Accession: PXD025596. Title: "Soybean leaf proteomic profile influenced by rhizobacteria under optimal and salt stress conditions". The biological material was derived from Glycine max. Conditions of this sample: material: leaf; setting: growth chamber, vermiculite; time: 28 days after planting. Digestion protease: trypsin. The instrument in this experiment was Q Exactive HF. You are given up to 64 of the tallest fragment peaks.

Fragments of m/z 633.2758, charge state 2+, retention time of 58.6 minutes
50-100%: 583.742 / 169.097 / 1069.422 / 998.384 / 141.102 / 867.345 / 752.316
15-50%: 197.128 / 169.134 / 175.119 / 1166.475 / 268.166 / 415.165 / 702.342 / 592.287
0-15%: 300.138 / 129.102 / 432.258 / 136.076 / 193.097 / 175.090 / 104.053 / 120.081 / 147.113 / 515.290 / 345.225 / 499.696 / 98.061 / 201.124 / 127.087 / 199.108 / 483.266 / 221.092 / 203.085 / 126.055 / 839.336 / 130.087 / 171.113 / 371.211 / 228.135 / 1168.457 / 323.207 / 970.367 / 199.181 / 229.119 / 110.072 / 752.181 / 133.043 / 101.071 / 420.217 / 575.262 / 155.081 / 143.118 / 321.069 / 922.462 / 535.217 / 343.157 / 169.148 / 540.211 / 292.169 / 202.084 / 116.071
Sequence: VPAMDC[+57.0215]C[+57.0215]SGIR (99%)
PTMs: carbamidomethylation on C6 and carbamidomethylation on C7
Chemical formula: C49H84N16O17S3
Precursor mass error: +0.6 ppm
Matched intensity: 84%
Bonds covered: 9 of 10
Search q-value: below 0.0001
Precursor neutral mass: 1264.537 Da
Interpreted peaks: y_1 175.119, y_3 345.225, y_4 432.258, y_5 592.287, y_6 752.316, y_7 867.345, y_8 998.384, y_8++ 499.696, y_9 1069.422, y_9++ 535.217, y_10 1166.475, y_10++ 583.742, b_2 197.128, b_3 268.166, y_5-NH3 575.262, a_2 169.134, int. PA-CO 141.102, int. GI-CO 143.118, int. PA 169.097, int. GI 171.113, int. AM-CO 175.090, int. AM 203.085, int. PAM 300.138, int. C[+57.0215]C[+57.0215] 321.069, int. PAMD 415.165, Imm-M 104.053, Imm-C(cam) 133.043